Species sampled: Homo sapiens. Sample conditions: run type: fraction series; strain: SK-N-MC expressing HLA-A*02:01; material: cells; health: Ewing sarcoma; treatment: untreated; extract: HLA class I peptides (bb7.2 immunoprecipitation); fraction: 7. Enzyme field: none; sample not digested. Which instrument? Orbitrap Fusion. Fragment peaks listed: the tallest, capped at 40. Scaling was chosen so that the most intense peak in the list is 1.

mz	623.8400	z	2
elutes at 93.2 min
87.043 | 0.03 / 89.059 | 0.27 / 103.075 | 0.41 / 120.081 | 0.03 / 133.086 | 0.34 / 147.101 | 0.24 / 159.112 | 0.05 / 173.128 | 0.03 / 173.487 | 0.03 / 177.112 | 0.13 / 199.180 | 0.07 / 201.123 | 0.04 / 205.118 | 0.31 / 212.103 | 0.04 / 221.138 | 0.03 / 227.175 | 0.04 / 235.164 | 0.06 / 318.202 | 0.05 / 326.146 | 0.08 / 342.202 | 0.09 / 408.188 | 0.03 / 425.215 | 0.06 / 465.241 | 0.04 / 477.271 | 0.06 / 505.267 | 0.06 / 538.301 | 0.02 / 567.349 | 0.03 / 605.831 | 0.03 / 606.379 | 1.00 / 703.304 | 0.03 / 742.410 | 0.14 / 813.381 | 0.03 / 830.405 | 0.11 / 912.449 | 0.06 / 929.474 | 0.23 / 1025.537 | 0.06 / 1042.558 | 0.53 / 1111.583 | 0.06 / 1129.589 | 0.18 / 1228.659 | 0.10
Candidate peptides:
* LLDYPNNVLSV (confident)
Modifications: none | Theoretical neutral mass: 1245.6605 Da | Precursor mass error: +4.0 ppm | Bond coverage: 7 of 10 | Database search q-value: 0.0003 | Protein match: Ankyrin repeat and KH domain-containing protein 1 (ANKHD1, Q8IWZ3) | Position in protein: 687-697 | Species: Homo sapiens
Interpreted peaks:
1042.558: b9
205.118: y2
929.474: b8
1129.589: b10
742.410: y7
830.405: b7
342.202: b3
326.146: int PNN
199.180: a2
505.267: b4
477.271: a4
1111.583: b10-H2O
425.215: int PNNV
912.449: b8-NH3
1025.537: b9-NH3
318.202: y3
227.175: b2
813.381: b7-NH3
538.301: int PNNVL